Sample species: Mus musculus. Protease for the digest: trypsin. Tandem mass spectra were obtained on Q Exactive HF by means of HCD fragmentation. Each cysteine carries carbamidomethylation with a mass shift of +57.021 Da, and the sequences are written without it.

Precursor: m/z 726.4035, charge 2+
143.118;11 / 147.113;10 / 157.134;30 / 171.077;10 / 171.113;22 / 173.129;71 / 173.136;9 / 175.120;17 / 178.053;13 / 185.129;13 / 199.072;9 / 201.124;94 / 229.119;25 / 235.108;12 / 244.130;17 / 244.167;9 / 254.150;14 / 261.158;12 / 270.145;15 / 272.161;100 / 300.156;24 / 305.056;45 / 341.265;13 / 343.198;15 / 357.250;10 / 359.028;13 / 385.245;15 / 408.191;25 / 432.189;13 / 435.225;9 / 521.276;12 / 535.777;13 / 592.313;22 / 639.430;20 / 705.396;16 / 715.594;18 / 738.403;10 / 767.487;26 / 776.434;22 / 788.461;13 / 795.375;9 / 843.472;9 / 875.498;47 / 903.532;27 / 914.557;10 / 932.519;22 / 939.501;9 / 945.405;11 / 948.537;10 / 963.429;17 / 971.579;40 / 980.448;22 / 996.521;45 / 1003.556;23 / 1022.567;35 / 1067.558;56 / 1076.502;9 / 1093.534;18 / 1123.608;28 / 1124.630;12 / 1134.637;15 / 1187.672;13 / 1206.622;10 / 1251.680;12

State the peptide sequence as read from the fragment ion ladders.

Precursor m/z 726.4035 at 2+ works out to 1450.792 Da neutral mass.

y ions, from the C-terminus, starting at water plus a proton (19.018):
y1 147.113: +128.095 = K
y2 261.158: +114.045 = N
y3 408.191: +147.033 = M(+15.99)
y4 521.276: +113.085 = L/I
y5 592.313: +71.037 = A
y6 705.396: +113.083 = L/I
y7 776.434: +71.038 = A
y8 939.501: +163.067 = Y
y9 996.521: +57.020 = G
y10 1067.558: +71.037 = A
y12 1251.680: +184.122 = a gap that could be A + L/I
Remaining mass between the last y ion and MH+: 200.12 = a gap that could be L/I + S, or T + V

b ions, from the N-terminus, starting at a proton (1.007):
b2 201.124: +200.117 = a gap that could be L/I + S, or T + V
b3 272.161: +71.037 = A
b4 385.245: +113.084 = L/I

Sequence with mass gaps: [200.117 Da]ALAGYALALM[Oxidation]NK. L is written for L/I.

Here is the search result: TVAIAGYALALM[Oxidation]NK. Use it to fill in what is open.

The gap of 200.117 is TV, calculated 200.116.
Total: 1450.785 Da calculated, 1450.792 Da from the precursor.

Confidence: high, 99%
Fragment ions: 272.161 b3; 201.124 b2; 173.129 a2; 1067.558 y10; 875.498 y8-CH4SO; 996.521 y9; 157.134 int(AI-CO); 408.191 y3; 1003.556 y10-CH4SO; 776.434 y7; 592.313 y5; 171.113 int(VA); 932.519 y9-CH4SO; 244.130 y2-NH3; 705.396 y6; 385.245 b4; 254.150 b3-H2O; 185.129 int(AI); 261.158 y2; 235.108 int(YA); 1251.680 y12; 521.276 y4; 143.118 int(VA-CO); 357.250 a4; 147.113 y1; 244.167 a3; 939.501 y8